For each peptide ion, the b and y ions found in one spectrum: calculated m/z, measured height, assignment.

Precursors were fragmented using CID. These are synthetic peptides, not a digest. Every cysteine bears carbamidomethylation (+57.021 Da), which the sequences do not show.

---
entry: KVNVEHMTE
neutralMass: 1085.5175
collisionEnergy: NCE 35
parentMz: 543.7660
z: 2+
mass_to_charge: [221.145, 228.171, 249.108, 259.107, 342.214, 354.195, 373.163, 380.149, 419.716, 430.184, 441.282, 470.239, 479.719, 517.208, 570.325, 646.250, 707.383, 745.319, 838.424, 859.361, 939.472, 958.430]
int: [0.01, 0.03, 0.35, 0.01, 0.05, 0.22, 0.01, 0.11, 0.25, 0.02, 0.11, 1.00, 0.05, 0.20, 0.12, 0.17, 0.56, 0.09, 0.66, 0.27, 0.08, 0.25]
annotation: ["b4²⁺", "b2", "y2", "y4²⁺", "b3", "b6²⁺", "y6²⁺", "y3", "b7²⁺", "y7²⁺", "b4", "b8²⁺", "y8²⁺", "y4", "b5", "y5", "b6", "y6", "b7", "y7", "b8", "y8"]

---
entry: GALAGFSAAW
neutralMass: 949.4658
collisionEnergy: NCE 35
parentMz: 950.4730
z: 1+
mass_to_charge: [276.134, 313.187, 347.171, 370.208, 434.203, 517.277, 581.272, 604.309, 638.293, 675.346, 709.330, 746.383, 822.414, 893.452]
int: [0.01, 0.01, 0.01, 0.01, 0.07, 0.11, 0.39, 0.08, 0.07, 0.36, 0.09, 1.00, 0.08, 0.01]
annotation: ["y2", "b4", "y3", "b5", "y4", "b6", "y5", "b7", "y6", "b8", "y7", "b9", "y8", "y9"]

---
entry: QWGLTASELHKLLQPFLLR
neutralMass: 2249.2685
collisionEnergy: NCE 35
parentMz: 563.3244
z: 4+
mass_to_charge: [175.119, 201.147, 274.681, 288.203, 315.145, 323.208, 372.167, 376.581, 387.237, 401.287, 422.268, 455.582, 459.962, 485.251, 493.277, 500.321, 502.977, 535.963, 548.355, 555.666, 564.369, 568.314, 586.298, 617.337, 626.328, 627.044, 632.898, 645.408, 655.031, 657.336, 682.870, 689.440, 692.726, 708.077, 739.412, 744.367, 753.961, 773.467, 797.477, 803.441, 832.996, 851.967, 873.410, 883.520, 886.551, 925.502, 968.573, 982.044, 986.494, 999.635, 1038.586, 1123.553, 1127.730]
int: [0.02, 0.01, 0.01, 0.05, 0.03, 0.35, 0.01, 0.01, 0.02, 0.21, 0.06, 0.01, 0.20, 0.02, 0.06, 0.02, 0.06, 0.03, 0.15, 0.43, 0.01, 0.02, 0.01, 0.04, 0.01, 0.14, 0.37, 1.00, 0.01, 0.02, 0.03, 0.22, 0.02, 0.09, 0.05, 0.01, 0.06, 0.07, 0.12, 0.07, 0.01, 0.01, 0.02, 0.02, 0.01, 0.01, 0.02, 0.01, 0.01, 0.01, 0.01, 0.01, 0.01]
annotation: ["y1", "y3²⁺", "y4²⁺", "y2", "b2", "y5²⁺", "b3", "y9³⁺", "y6²⁺", "y3", "y10³⁺", "b12³⁺", "y11³⁺", "b4", "b13³⁺", "y8²⁺", "y12³⁺", "b14³⁺", "y4", "y14³⁺", "y9²⁺", "b15³⁺", "b5", "b16³⁺", "b11²⁺", "y16³⁺", "y10²⁺", "y5", "b17³⁺", "b6", "b12²⁺", "y11²⁺", "b18³⁺", "y18³⁺", "b13²⁺", "b7", "y12²⁺", "y6", "y13²⁺", "b14²⁺", "y14²⁺", "b15²⁺", "b8", "y15²⁺", "y7", "b16²⁺", "y17²⁺", "b17²⁺", "b9", "y8", "b18²⁺", "b10", "y9"]

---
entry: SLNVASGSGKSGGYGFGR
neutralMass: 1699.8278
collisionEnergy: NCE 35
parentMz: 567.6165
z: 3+
mass_to_charge: [175.119, 190.108, 201.123, 232.140, 300.150, 315.166, 328.661, 357.172, 379.209, 400.688, 414.235, 436.230, 451.241, 464.735, 485.272, 493.246, 494.757, 523.267, 536.762, 551.778, 572.304, 599.294, 608.789, 629.325, 633.310, 644.307, 656.315, 661.820, 693.842, 713.337, 716.357, 735.355, 750.863, 763.865, 773.379, 800.369, 807.405, 901.474, 985.485, 988.506, 1045.527, 1102.549, 1129.538, 1265.612]
int: [0.01, 0.01, 0.07, 0.01, 0.02, 0.09, 0.01, 0.01, 0.02, 0.03, 0.17, 0.15, 0.02, 0.02, 0.10, 0.13, 0.07, 0.03, 0.08, 0.05, 0.01, 0.05, 0.26, 0.02, 0.05, 0.52, 0.04, 0.03, 0.14, 0.05, 0.03, 0.01, 1.00, 0.01, 0.01, 0.08, 0.01, 0.02, 0.01, 0.01, 0.01, 0.01, 0.01, 0.01]
annotation: ["y1", "y3²⁺", "b2", "y2", "y5²⁺", "b3", "y6²⁺", "y7²⁺", "y3", "y8²⁺", "b4", "y4", "b10²⁺", "y9²⁺", "b5", "y10²⁺", "b11²⁺", "b12²⁺", "y11²⁺", "b13²⁺", "b6", "y5", "y13²⁺", "b7", "b14²⁺", "y14²⁺", "y6", "b15²⁺", "y15²⁺", "y7", "b8", "b16²⁺", "y16²⁺", "b17²⁺", "b9", "y8", "y17²⁺", "b10", "y10", "b11", "b12", "b13", "y12", "b14"]

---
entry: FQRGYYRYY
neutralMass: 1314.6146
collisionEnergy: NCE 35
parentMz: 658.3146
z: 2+
mass_to_charge: [245.132, 276.134, 345.145, 408.195, 414.190, 432.235, 486.246, 489.257, 501.246, 567.778, 584.780, 652.320, 664.309, 815.383, 827.372, 884.394, 971.485, 1040.495, 1134.548, 1168.553]
int: [0.03, 0.09, 0.26, 0.08, 0.06, 0.27, 0.63, 0.05, 0.09, 1.00, 0.08, 0.05, 0.06, 0.16, 0.08, 0.43, 0.07, 0.03, 0.03, 0.01]
annotation: ["b4²⁺", "b2", "y2", "b6²⁺", "y5²⁺", "b3", "b7²⁺", "b4", "y3", "b8²⁺", "y8²⁺", "b5", "y4", "b6", "y5", "y6", "b7", "y7", "b8", "y8"]

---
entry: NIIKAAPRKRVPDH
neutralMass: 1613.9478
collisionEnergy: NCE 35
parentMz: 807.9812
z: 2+
mass_to_charge: [341.218, 368.156, 432.774, 467.225, 469.313, 540.350, 573.828, 574.872, 611.388, 624.407, 672.933, 694.418, 708.440, 730.446, 751.421, 864.541, 992.636, 1004.575, 1148.737, 1247.806, 1387.828]
int: [0.01, 0.01, 0.01, 0.01, 0.01, 0.01, 0.01, 0.01, 0.01, 0.02, 0.01, 0.01, 0.01, 1.00, 0.01, 0.01, 0.01, 0.01, 0.01, 0.01, 0.01]
annotation: ["b3", "y3", "b8²⁺", "y4", "b4", "b5", "y10²⁺", "b10²⁺", "b6", "b11²⁺", "b12²⁺", "y12²⁺", "b7", "b13²⁺", "y6", "b8", "b9", "y8", "b10", "b11", "y12"]